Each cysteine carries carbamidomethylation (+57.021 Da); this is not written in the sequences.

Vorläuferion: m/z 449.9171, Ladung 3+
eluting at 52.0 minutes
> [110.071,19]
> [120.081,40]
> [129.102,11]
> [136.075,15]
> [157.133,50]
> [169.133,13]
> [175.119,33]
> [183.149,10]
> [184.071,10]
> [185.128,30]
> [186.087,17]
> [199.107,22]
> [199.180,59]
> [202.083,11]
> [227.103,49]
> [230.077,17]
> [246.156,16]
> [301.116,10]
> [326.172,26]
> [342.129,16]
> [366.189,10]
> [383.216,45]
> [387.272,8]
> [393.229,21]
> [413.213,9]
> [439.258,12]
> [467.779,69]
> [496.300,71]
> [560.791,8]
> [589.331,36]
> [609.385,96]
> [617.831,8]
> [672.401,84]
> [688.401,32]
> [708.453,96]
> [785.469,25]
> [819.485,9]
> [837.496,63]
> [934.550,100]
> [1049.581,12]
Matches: {"LANDPEVLLHAR": "99%"}
Modified residues: none; Formula: C59H98N18O18; Calculated monoisotopic mass: 1346.7306 Da; Mass error: -0.9 ppm; Intensity explained: 70%; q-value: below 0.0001; Protein's organism: Toxoplasma gondii
Fragment assignments:
110.07 → immonium H
157.13 → a2
175.12 → y1
185.13 → b2
186.09 → internal AN
199.11 → internal PE-CO
202.08 → internal ND-CO
227.10 → internal PE
230.08 → internal ND
246.16 → y2
301.12 → internal AND
326.17 → internal PEV
342.13 → internal DPE
366.19 → y3-NH3
383.22 → y3
439.26 → internal PEVL
467.78 → y8(2+)
496.30 → y4
609.39 → y5
617.83 → y11(2+)
708.45 → y6
819.49 → y7-H2O
837.50 → y7
934.55 → y8
1049.58 → y9

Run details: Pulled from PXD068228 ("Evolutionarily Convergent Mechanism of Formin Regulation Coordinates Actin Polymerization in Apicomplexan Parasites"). The sample originates from Toxoplasma gondii ME49. Sample conditions: strain: ME49; extract: in-gel tryptic digest. Digestion of the proteins employed trypsin. For these measurements the instrument was Orbitrap Eclipse.